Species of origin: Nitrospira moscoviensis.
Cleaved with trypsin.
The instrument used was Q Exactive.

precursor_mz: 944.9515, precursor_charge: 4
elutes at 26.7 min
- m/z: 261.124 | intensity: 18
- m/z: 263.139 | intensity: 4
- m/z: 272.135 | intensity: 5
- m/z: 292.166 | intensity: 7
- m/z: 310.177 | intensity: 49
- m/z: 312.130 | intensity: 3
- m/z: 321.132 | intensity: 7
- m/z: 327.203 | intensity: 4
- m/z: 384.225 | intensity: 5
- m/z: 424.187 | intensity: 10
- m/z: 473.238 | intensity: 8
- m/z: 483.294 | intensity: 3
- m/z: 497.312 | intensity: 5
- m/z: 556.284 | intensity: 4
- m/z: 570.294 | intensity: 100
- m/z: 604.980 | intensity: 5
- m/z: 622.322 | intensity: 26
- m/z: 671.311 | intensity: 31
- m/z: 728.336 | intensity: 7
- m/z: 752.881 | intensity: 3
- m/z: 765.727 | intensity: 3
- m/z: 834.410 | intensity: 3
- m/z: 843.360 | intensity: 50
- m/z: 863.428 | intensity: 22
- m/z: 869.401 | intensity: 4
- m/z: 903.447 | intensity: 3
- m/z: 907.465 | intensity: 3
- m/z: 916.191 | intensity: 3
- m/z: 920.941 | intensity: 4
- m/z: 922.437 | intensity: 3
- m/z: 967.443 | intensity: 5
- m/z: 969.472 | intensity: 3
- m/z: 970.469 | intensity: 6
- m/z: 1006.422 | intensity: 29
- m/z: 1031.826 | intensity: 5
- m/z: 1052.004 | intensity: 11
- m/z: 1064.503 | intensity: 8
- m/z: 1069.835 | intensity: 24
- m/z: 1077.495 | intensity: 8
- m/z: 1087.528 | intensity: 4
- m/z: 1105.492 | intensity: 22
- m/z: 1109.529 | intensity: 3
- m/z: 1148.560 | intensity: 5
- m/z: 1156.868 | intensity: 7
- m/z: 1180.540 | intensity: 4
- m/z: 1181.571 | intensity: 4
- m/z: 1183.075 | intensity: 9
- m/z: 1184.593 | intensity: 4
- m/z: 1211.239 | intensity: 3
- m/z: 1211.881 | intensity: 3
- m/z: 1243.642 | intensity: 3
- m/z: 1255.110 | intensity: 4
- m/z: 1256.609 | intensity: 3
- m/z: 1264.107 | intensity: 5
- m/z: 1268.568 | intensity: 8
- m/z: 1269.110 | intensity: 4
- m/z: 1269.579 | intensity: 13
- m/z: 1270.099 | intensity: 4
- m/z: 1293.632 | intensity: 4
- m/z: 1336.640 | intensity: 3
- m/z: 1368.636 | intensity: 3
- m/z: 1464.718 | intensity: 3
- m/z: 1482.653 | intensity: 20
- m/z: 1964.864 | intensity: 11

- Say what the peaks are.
  261.124	internal PY
263.139	internal YV
272.135	b2
292.166	y2-H2O
310.177	y2
312.130	b3-NH3
424.187	internal PYY
473.238	y3
556.284	b5
570.294	y4
604.980	y14+++
671.311	b6
728.336	b7
765.727	y19+++
843.360	b8
869.401	y7
916.191	y31++++
1006.422	b9
1069.835	b28+++
1077.495	a10
1105.492	b10
1109.529	b20++
1255.110	y21++
1268.568	b11
1269.110	b22++
1336.640	y22++
1482.653	b13
1964.864	b18

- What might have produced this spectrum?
  DRGINDGDYVYVDGNPVDRPYRGWKPSDPYYK 99%